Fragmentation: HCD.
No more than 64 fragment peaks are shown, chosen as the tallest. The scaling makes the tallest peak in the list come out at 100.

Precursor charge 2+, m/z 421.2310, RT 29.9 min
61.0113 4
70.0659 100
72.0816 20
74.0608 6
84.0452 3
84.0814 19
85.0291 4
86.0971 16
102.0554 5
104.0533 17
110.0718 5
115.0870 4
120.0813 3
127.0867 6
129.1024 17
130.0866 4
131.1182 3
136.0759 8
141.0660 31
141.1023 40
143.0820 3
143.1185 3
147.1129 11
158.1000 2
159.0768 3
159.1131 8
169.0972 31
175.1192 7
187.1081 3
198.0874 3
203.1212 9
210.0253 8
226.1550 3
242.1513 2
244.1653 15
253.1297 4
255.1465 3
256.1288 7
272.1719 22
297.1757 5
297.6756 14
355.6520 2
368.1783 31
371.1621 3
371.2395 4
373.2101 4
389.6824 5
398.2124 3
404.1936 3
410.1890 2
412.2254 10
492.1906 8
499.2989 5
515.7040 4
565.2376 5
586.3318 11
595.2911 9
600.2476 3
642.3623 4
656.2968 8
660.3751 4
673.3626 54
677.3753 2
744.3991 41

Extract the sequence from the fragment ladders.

From precursor m/z 421.2310 and charge 2+, the neutral mass comes to 840.447 Da.

Series: y; read from: C-terminus; start: water plus a proton (19.018):
y1 175.1192: +156.1014 = R
y2 272.1719: +97.0527 = P
y3 371.2395: +99.0676 = V
y4 499.2989: +128.0594 = Q
y5 586.3318: +87.0329 = S
y6 673.3626: +87.0308 = S
y7 744.3991: +71.0365 = A
Whole peptide (MH+) minus the last y ion: 97.06 = P

Here is the b series, read from the N-terminus and starting from a proton (1.007):
b2 169.0972: +168.0899 = a gap consistent with A + P
b3 256.1288: +87.0316 = S

The matched sequence, PASSQVPR, has a theoretical mass of 840.445 Da.

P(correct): 0.99
Assigned peaks: 70.07 -> immonium P; 673.36 -> y6; 744.40 -> y7; 141.10 -> a2; 141.07 -> internal AS-H2O; 169.10 -> b2; 272.17 -> y2; 72.08 -> immonium V; 586.33 -> y5; 412.23 -> precursor-H2O++; 175.12 -> y1; 256.13 -> b3; 499.30 -> y4; 371.24 -> y3; 255.15 -> y2-NH3; 84.05 -> immonium Q-NH3; 159.08 -> internal AS